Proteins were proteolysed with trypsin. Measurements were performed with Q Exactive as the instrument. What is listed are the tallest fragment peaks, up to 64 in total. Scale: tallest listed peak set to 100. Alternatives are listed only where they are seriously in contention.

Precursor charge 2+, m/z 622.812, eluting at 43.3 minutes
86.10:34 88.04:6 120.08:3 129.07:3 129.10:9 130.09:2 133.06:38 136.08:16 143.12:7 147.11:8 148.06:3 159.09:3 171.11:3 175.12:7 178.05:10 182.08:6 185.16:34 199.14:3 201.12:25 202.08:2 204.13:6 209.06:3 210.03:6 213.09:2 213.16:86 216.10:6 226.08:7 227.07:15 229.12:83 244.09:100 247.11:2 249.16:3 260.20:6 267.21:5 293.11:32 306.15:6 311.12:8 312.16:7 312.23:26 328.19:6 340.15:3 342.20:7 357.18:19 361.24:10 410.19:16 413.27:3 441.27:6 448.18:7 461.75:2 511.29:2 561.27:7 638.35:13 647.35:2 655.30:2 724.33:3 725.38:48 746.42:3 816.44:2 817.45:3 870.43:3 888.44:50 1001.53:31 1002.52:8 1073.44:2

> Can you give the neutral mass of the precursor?
The value is 1243.609 Da, the product of (m/z − 1.00728) and 2.

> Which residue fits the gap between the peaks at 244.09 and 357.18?
That is a gap of 113.09, so it matches leucine or isoleucine (L/I) (residue mass 113.08).

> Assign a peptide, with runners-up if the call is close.
DQLYSGGYTIK (0.99)

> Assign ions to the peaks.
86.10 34 imm(L/I)
88.04 6 a1
120.08 3 ?
129.07 3 ?
129.10 9 y1-H2O
130.09 2 y1-NH3
133.06 38 ?
136.08 16 imm(Y)
143.12 7 ?
147.11 8 y1
148.06 3 ?
159.09 3 ?
171.11 3 ?
175.12 7 ?
178.05 10 ?
182.08 6 ?
185.16 34 ?
199.14 3 ?
201.12 25 ?
202.08 2 internal-SGG
204.13 6 ?
209.06 3 ?
210.03 6 ?
213.09 2 ?
213.16 86 ?
216.10 6 a2
226.08 7 b2-H2O
227.07 15 b2-NH3
229.12 83 ?
244.09 100 b2
247.11 2 ?
249.16 3 ?
260.20 6 y2
267.21 5 ?
293.11 32 ?
306.15 6 ?
311.12 8 ?
312.16 7 ?
312.23 26 ?
328.19 6 ?
340.15 3 b3-NH3
342.20 7 ?
357.18 19 b3
361.24 10 y3
410.19 16 ?
413.27 3 ?
441.27 6 ?
448.18 7 ?
461.75 2 ?
511.29 2 ?
561.27 7 ?
638.35 13 y6
647.35 2 ?
655.30 2 ?
724.33 3 ?
725.38 48 y7
746.42 3 ?
816.44 2 ?
817.45 3 ?
870.43 3 y8-H2O
888.44 50 y8
1001.53 31 y9
1002.52 8 ?
1073.44 2 ?

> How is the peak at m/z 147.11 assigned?
Peak m/z 147.11 -> y1: the last residue (K), charge 1+.

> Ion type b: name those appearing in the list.
b2 and b3.

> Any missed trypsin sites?
None were missed.

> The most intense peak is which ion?
The peak at m/z 244.09 is assigned to b2, which represents the first 2 residues (DQ), charge 1+.